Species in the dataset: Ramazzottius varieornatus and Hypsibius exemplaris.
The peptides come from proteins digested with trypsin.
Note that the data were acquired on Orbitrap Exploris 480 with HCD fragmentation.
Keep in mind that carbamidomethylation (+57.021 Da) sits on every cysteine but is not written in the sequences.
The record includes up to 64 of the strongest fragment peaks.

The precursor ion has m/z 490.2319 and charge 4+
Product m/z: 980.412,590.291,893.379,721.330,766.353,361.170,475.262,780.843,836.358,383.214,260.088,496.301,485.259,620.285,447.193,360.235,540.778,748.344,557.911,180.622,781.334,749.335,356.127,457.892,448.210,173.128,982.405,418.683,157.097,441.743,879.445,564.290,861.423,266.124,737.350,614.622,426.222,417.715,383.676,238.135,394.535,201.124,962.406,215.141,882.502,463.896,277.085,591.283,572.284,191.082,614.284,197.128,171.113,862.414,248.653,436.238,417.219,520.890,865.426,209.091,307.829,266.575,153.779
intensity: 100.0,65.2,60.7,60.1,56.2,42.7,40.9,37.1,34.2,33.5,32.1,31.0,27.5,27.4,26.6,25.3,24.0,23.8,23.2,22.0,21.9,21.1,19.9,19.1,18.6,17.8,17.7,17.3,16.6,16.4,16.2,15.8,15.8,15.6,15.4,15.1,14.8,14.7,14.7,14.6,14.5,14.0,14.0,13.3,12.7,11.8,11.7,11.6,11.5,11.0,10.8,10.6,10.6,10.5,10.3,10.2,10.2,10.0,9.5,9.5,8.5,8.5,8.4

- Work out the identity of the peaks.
  y3 +RGK at 360.235, y3^2 at 180.622, y4 +D at 475.262, y4^2 at 238.135, y5 +D at 590.291, y6 +M at 721.330, y6^2 at 361.170, y7 +D at 836.358, y7^2 at 418.683, y8 +G at 893.379, y8^2 at 447.193, y9 +S at 980.412, y14^2 at 780.843, y14^3 at 520.890, y17^3 +GLQ at 620.285, b2 +VG at 157.097, b8 at 865.426, y5-18 at 572.284, y9-18 at 962.406, internal GL at 171.113, internal SL-28 at 173.128, internal SL at 201.124, internal SGD at 260.088, internal QH at 266.124

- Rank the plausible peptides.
  VGLQHQDSLSGDMDDRGK
Confidence in the match: 0.99

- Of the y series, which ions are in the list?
  y3, y4, y5, y6, y7, y8, y9, y14 and y17.

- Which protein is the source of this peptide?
  Uncharacterized protein (RvY_01314-1, A0A1D1UQM0, Ramazzottius varieornatus), residues 58 to 75.